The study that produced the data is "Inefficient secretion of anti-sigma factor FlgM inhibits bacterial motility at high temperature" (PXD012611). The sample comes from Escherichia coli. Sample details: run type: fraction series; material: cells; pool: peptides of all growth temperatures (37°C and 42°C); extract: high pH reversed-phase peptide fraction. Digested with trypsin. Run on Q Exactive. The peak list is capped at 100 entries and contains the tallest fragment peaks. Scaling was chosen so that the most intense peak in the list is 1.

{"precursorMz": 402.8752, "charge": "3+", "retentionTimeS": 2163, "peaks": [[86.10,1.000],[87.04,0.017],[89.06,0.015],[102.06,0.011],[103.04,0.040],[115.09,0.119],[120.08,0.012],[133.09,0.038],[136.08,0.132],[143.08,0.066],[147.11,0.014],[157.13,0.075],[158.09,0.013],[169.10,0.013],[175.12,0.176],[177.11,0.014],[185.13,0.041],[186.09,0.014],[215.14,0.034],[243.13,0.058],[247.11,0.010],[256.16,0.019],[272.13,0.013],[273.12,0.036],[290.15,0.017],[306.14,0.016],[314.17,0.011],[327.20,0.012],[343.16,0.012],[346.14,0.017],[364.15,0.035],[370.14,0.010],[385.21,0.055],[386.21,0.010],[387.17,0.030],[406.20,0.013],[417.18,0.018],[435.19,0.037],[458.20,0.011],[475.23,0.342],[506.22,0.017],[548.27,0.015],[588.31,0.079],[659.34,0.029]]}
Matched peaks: 86.10 [immonium L/I]; 102.06 [immonium E]; 115.09 [a(2)]; 136.08 [immonium Y]; 143.08 [b(2)]; 157.13 [int AI-CO]; 158.09 [y(1)-NH3]; 175.12 [y(1)]; 185.13 [int AI]; 186.09 [int AN]; 215.14 [int IE-CO]; 243.13 [int IE]; 256.16 [b(3)]; 273.12 [y(2)-NH3]; 290.15 [y(2)]; 314.17 [int AIE]; 346.14 [int EYA-H2O]; 364.15 [int EYA]; 385.21 [b(4)]; 387.17 [y(3)-NH3]; 406.20 [int IEY]; 458.20 [y(4)-NH3]; 475.23 [y(4)]; 548.27 [b(5)]; 588.31 [y(5)]; 659.34 [y(6)]
Proposed peptide: AAIEYAIANDR, almost certain
Error: -0.2 ppm | Matched intensity: 88% | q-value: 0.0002 | Observed mass: 1205.604 Da | Residues whose order the peaks leave open: A8-N9